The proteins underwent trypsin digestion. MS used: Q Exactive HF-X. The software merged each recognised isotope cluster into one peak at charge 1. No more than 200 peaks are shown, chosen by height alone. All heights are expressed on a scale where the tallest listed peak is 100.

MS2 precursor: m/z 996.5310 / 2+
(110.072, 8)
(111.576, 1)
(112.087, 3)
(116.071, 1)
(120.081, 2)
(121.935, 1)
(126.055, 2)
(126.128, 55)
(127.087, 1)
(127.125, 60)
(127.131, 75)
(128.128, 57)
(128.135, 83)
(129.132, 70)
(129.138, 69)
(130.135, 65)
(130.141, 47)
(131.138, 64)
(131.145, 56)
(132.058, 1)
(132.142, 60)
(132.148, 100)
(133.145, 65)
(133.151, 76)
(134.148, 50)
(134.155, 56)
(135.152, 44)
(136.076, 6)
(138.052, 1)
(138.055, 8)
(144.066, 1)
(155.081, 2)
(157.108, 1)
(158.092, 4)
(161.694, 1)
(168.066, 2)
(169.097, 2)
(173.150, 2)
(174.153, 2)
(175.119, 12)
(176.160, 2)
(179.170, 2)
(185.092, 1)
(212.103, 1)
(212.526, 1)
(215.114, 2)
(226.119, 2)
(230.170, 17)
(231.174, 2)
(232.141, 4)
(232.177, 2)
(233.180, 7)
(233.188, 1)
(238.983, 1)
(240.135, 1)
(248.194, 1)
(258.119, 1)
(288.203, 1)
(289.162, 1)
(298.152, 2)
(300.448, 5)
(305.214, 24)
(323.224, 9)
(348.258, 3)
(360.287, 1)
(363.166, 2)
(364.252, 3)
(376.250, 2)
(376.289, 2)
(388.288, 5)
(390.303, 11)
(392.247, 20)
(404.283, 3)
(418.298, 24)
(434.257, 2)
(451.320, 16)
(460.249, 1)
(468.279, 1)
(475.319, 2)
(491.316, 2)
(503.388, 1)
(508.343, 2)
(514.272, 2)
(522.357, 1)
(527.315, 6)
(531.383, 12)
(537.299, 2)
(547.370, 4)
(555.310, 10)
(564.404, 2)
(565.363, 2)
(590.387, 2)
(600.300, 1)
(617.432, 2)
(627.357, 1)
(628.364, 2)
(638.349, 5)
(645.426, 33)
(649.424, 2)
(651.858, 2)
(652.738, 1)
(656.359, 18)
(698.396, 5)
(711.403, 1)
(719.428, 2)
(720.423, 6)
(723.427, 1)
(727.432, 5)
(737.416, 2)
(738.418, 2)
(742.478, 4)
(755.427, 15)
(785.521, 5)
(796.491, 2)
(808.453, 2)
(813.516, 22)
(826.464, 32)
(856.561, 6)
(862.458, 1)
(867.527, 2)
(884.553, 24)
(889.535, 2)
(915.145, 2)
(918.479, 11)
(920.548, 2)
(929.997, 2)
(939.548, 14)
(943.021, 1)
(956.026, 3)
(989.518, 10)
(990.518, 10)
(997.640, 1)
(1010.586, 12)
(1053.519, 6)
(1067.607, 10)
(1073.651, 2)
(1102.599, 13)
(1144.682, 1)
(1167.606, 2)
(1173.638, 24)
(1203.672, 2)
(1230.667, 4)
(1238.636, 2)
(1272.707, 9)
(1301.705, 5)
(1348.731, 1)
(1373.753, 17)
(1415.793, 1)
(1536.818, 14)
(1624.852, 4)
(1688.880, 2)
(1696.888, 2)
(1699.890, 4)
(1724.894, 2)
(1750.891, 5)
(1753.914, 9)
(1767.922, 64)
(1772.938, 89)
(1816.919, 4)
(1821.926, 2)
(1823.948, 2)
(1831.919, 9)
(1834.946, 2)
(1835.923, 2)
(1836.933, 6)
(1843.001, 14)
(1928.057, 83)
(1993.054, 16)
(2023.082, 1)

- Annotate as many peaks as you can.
  y1+ +R 175.119; y2+ +G 232.141; y10+ 1053.519; b1+ +(+304.21)-S 392.247; b2+ +Y 555.310; b3+ +T 656.359; b4+ +V 755.427; b5+ +A 826.464; b6+ +I 939.548; b7+ +A 1010.586; b8+ +G 1067.607; b9+ +Y 1230.667; b10+ +A 1301.705; y1-H2O+ 157.108; y1-NH3+ 158.092; y2-NH3+ 215.114; y5-CH4SO+ 514.272; y6-CH4SO+ 627.357; y7-CH4SO+ 698.396; y9-CH4SO+ 918.479; y10-CH4SO+ 989.518; y11-CH4SO+ 1102.599; y12-CH4SO+ 1173.638; y13-CH4SO+ 1272.707; y14-CH4SO+ 1373.753; y15-CH4SO+ 1536.818; b2-H2O+ 537.299; b3-H2O+ 638.349; b4-H2O+ 737.416; b5-H2O+ 808.453; a1+ 364.252; a2+ 527.315; a3+ 628.364; a4+ 727.432; internal-AGYA 363.166; imm. R-NH3 112.087; imm. Y 136.076; cleaved tag 305.214; tag reporter 126.128; tag reporter 127.125; tag reporter 127.131; tag reporter 128.128; tag reporter 128.135; tag reporter 129.132; tag reporter 129.138; tag reporter 130.135; tag reporter 130.141; tag reporter 131.138; tag reporter 131.145; tag reporter 132.142; tag reporter 132.148; tag reporter 133.145; tag reporter 133.151; tag reporter 134.148; tag reporter 134.155; tag reporter 135.152; y10-CH4SO+ isotope 990.518

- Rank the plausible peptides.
  1. (+304.21)-SYTVAIAGYALAQM(+15.99)GR (99%)

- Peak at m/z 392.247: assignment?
  Assignment for m/z 392.247: b1+, i.e. the first residue (S), charge 1+.

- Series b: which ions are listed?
  b1, b2, b3, b4, b5, b6, b7, b8, b9 and b10.